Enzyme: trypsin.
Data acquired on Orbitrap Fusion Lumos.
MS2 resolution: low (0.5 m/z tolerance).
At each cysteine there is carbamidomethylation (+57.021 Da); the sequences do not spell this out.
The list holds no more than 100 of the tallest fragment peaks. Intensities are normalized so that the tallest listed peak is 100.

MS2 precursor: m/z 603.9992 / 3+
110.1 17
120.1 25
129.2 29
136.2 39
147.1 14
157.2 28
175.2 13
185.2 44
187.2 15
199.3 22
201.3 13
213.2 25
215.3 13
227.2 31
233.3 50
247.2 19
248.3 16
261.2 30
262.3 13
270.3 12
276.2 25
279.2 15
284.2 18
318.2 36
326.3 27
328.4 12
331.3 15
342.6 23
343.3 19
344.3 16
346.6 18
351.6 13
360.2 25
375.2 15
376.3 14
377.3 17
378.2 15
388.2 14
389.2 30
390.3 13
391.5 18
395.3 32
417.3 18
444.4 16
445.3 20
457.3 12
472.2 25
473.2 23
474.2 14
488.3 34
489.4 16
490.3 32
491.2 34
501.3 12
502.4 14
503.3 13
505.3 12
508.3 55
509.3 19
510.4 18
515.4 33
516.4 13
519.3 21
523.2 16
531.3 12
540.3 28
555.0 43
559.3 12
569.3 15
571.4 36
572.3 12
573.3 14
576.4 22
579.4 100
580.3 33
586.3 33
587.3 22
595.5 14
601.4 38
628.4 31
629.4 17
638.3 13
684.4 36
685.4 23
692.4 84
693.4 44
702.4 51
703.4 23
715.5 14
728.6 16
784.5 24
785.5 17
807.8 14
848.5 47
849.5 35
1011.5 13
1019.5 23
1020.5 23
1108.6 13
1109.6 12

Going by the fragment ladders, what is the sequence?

Charge 3+ and m/z 603.9992 put the neutral mass of the precursor at 1808.976 Da.

y ions read from the C-terminal end; the starting point is water plus a proton (19.018):
y1 147.1: +128.1 = K/Q
y3 395.3: +248.2 = a gap that may be F + T, or M(+15.99) + T (this step gives no order)
y4 508.3: +113.0 = L/I
y5 579.4: +71.1 = A
y6 692.4: +113.0 = L/I
y(n) 848.5: +156.1 = a gap that may be R, or G + V (this step gives no order)
y(n) 1011.5: +163.0 = Y
y(n) 1108.6: +97.1 = P
From the final y ion to the whole peptide (MH+): 701.4 = unidentified residues

b series read N-terminus first; origin at a proton (1.007):
b2 213.2: +212.2 = a gap that may be D + P, or L/I + V (this step gives no order)
b3 360.2: +147.0 = tentatively F, or M(+15.99)
b4 488.3: +128.1 = K/Q
b5 601.4: +113.1 = L/I
b6 702.4: +101.0 = T
b(n) 1019.5: +317.1 = a gap that may be M + W (this step gives no order)

Given the precursor mass, the b ion at 1019.5 and the y ion at 848.5 break bonds that are 57.0 apart: G
Given the precursor mass, the b ion at 1019.5 and the y ion at 692.4 break bonds that are 99.1 apart: V

The steps fix {212.2}{147.0}(K/Q)LTPYGVLAL{248.2}(K/Q), where a mass stands for residues that they leave open. Each L may be isoleucine.

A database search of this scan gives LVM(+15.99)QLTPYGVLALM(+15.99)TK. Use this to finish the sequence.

212.2 = LV (calculated 212.152)
147.0 = M(+15.99) (calculated 147.035)
248.2 = M(+15.99)T (calculated 248.083)
Whole peptide: calculated 1808.978 Da, measured 1808.976.

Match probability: 99%
Peak annotations:
ion	m/z
y1-H2O	129.2
imm(Y)	136.2
y1	147.1
a2	185.2
b2	213.2
b3	360.2
y3	395.3
b4	488.3
y4	508.3
y4 13C	509.3
y10^2+	555.0
y5	579.4
y5 13C	580.3
b5	601.4
b6-H2O	684.4
y6	692.4
y6 13C	693.4
b6	702.4
b6 13C	703.4
y8	848.5
y9	1011.5
b9	1019.5
y10	1108.6